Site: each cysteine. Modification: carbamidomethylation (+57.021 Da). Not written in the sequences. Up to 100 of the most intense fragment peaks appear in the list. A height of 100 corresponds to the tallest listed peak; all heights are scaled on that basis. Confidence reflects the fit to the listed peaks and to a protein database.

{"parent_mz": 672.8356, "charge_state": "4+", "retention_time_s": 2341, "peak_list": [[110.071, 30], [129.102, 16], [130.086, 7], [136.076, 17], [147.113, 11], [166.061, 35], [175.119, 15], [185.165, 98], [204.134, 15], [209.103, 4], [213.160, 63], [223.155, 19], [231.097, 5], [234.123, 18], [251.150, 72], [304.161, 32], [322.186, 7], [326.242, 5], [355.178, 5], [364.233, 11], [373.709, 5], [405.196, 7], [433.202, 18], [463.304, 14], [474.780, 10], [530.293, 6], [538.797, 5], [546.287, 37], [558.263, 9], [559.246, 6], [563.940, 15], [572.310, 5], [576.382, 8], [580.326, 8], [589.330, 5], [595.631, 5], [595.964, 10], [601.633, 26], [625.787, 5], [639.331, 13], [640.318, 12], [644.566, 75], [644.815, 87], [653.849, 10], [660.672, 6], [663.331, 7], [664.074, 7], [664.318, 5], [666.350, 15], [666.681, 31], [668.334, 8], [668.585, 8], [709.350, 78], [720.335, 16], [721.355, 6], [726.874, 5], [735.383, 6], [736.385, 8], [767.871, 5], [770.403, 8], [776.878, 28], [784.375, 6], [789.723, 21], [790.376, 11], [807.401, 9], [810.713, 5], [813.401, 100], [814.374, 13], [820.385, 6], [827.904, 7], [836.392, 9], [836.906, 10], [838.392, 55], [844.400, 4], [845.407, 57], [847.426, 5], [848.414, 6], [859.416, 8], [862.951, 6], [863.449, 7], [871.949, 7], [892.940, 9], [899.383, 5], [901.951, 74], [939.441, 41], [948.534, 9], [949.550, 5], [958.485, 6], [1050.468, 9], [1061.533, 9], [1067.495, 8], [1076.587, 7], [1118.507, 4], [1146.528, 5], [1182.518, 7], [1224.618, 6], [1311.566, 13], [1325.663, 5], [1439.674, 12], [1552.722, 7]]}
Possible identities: {"IHATDRDPQDTLTYSLDREGSLGK": "secure, 99%"}
Mods: none; Chemical formula: C113H182N34O42; Mass error: -0.7 ppm; Intensity explained: 33%; Backbone bonds with an ion: 13 of 23; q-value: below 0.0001; Order taken from the database: T4-D7, P8-Q9, S15-D17, R18-L22
Interpreted peaks: 147.113 y1; 204.134 y2; 373.709 y7 2+; 1224.618 y11; 1325.663 y12; 663.331 y12 2+; 770.403 y14 2+; 827.904 y15 2+; 789.723 y21 3+; 813.401 y22 3+; 644.566 y23 4+; 251.150 b2; 322.186 b3; 405.196 b7 2+; 625.787 b11 2+; 814.374 b14 2+; 129.102 y1-H2O; 130.086 y1-NH3; 572.310 y6-H2O; 844.400 y8-NH3; 223.155 a2; 668.334 prec-H2O 4+; 668.585 prec-NH3 4+; 110.071 immonium H; 136.076 immonium Y; 644.815 y23 4+ isotope

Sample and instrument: Species in the dataset: Homo sapiens and Mus musculus. Sample conditions: strain: C57BL/6; material: cerebellum; genotype: wild type; extract: whole tissue lysate (8 M urea); method: Orbitrap Exploris 480. enzyme=trypsin. Fragment ions were generated by HCD.